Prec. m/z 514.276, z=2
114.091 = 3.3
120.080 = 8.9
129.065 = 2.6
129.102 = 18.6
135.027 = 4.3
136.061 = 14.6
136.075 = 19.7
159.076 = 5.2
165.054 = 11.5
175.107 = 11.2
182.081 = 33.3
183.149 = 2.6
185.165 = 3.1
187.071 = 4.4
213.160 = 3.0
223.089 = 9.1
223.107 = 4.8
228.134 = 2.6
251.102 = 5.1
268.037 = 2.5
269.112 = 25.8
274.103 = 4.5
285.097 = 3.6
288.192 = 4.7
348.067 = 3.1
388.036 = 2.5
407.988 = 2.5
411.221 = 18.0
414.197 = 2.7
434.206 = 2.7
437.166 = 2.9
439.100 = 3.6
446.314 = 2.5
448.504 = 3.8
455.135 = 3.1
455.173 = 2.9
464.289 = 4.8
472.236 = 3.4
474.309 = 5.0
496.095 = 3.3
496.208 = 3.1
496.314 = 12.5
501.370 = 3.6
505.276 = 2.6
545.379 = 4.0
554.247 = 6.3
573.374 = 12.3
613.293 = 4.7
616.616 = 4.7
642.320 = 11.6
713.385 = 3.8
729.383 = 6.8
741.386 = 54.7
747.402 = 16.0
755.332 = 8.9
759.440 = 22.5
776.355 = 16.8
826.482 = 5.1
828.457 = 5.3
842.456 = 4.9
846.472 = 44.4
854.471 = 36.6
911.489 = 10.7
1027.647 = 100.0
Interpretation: KVFVVGESY (prob. 99%)
Share of listed intensity explained: 31%
Bond coverage: 4 of 8
Protein: Inositol-tetrakisphosphate 1-kinase (ITPK1, Q13572)
Residues: 199-207
Neutral mass: 1026.537 Da
Order not shown by the fragments: K1-V4, G6-E7
Fragment annotation: 182.081 = y1, 269.112 = y2, 455.173 = y4, 554.247 = y5, 474.309 = b4, 573.374 = b5, 759.440 = b7, 846.472 = b8, 251.102 = y2-H2O, 437.166 = y4-H2O, 828.457 = b8-H2O, 446.314 = a4, 545.379 = a5, 505.276 = parent-H2O(2+), 274.103 = internal GES, 120.080 = Imm-F, 136.075 = Imm-Y

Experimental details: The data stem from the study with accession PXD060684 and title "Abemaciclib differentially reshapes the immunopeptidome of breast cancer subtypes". The sample comes from Homo sapiens. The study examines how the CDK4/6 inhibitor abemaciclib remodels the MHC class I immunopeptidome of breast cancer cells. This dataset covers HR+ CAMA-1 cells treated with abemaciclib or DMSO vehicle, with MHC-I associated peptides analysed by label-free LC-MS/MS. Experimental condition: strain: CAMA-1; material: cell line; health: breast adenocarcinoma (HR+); treatment: vehicle (DMSO). A protease was not used on the sample before the peptides were measured. The data come from LTQ FT.